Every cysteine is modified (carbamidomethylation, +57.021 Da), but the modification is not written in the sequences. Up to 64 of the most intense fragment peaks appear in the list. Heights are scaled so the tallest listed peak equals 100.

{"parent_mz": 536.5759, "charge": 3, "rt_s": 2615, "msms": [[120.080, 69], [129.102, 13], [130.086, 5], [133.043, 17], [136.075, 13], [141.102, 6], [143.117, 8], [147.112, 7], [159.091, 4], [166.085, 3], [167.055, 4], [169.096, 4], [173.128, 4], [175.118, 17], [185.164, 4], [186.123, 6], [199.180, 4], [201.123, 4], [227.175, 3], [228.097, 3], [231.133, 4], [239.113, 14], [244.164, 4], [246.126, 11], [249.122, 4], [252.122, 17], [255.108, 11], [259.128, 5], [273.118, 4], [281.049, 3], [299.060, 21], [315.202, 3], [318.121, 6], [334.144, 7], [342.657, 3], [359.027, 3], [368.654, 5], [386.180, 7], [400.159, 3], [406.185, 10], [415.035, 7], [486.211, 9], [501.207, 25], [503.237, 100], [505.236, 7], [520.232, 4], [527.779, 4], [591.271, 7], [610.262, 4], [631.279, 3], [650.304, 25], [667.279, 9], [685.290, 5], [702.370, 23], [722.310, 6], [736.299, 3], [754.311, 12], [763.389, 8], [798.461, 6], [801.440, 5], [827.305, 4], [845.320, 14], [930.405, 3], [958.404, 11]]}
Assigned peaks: y1 +R at 175.118, y3 +AC at 406.185, y4 +P at 503.237, y4^2+ at 252.122, y5 +F at 650.304, y6 +L at 763.389, b2 +TH at 239.113, b3 +F at 386.180, b4 +D at 501.207, b6 +PS at 685.290, b7 +C at 845.320, b8 +L at 958.404, y2-NH3 at 318.121, y4-NH3 at 486.211, b6-H2O at 667.279, b6-H2O^2+ at 334.144, b7-H2O at 827.305, a8 at 930.405, int(PA-CO) at 141.102, int(PA) at 169.096, int(HFD) at 400.159, immonium F at 120.080, immonium C(cam) at 133.043
Peptide: THFDPSCLFPACR, secure
PTMs: only the fixed ones; Matched intensity: 60%; Bonds covered: 9 of 12; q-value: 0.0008; Peptide ends: one end was not made by the enzyme; Residues the ladder does not order: T1-H2, P5-S6, A11-C12

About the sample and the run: Conditions of this sample: material: liver. Enzyme: trypsin. Tandem mass spectra were obtained by HCD.